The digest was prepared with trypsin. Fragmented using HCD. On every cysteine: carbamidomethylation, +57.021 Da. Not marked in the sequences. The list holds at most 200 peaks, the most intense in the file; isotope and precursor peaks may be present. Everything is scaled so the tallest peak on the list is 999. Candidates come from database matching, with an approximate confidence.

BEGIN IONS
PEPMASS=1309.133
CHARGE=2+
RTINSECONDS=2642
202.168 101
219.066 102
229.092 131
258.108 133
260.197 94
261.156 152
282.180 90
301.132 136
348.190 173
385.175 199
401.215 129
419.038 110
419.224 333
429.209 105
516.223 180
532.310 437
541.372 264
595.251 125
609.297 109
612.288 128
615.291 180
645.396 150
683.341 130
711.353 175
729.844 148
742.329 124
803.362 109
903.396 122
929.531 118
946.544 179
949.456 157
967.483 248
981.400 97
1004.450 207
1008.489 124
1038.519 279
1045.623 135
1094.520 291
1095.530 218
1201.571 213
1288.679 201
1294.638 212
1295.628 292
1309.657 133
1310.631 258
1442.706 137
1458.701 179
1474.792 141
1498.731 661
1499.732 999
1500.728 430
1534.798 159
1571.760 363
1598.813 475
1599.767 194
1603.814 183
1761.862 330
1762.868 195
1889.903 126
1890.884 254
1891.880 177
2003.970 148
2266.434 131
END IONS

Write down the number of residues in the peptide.
23 residues.

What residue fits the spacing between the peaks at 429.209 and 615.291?
Subtraction gives 186.082, which matches the residue mass of tryptophan (W) (186.079).

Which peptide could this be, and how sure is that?
VTNNWLEYVGFTVSCSDIIASNK
Reliability: 99%

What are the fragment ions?
261.16: y2
348.19: y3
401.22: y4-18
419.22: y4
429.21: b4
516.22: int. TNNW
532.31: y5
615.29: b5
645.40: y6
711.35: b6-17
1094.52: y10
1095.53: y10 13C
1294.64: y12
1498.73: y14
1499.73: y14 13C
1500.73: y14 13C2
1889.90: y17

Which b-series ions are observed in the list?
b4 and b5.